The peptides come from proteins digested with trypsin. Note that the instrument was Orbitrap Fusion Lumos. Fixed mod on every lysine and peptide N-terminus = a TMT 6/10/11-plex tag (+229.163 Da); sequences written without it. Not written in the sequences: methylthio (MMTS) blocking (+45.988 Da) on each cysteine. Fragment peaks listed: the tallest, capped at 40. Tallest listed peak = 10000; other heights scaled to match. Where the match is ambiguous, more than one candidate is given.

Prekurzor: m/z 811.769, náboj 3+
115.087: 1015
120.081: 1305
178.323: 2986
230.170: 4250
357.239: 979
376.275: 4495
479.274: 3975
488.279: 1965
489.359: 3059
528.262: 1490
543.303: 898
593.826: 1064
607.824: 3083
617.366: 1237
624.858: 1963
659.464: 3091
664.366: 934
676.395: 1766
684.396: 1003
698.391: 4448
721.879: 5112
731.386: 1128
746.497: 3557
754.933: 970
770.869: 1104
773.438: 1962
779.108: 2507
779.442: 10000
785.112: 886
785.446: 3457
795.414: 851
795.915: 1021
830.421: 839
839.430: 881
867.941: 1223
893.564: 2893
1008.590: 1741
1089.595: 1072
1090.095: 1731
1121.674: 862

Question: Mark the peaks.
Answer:
ion	m/z
y1	376.275
y2	489.359
y4	659.464
y5	746.497
y6	893.564
y7	1008.590
y8	1121.674
b5^2	528.262
b10^2	770.869
b3-H3PO4^2	357.239
b5-H3PO4^2	479.274
b7-H3PO4^2	543.303
b8-H3PO4^2	607.824
b9-H3PO4^2	664.366
b10-H3PO4^2	721.879
b11-H3PO4^2	795.414
prec-H3PO4^3	779.108
imm(F)	120.081
whole tag	230.170
b11-H3PO4^2+i	795.915

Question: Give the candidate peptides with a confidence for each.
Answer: GKS(ph)EDAGELDFSGLLK
Match confidence: 99%

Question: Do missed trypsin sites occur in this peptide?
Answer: Missed after K2; count 1.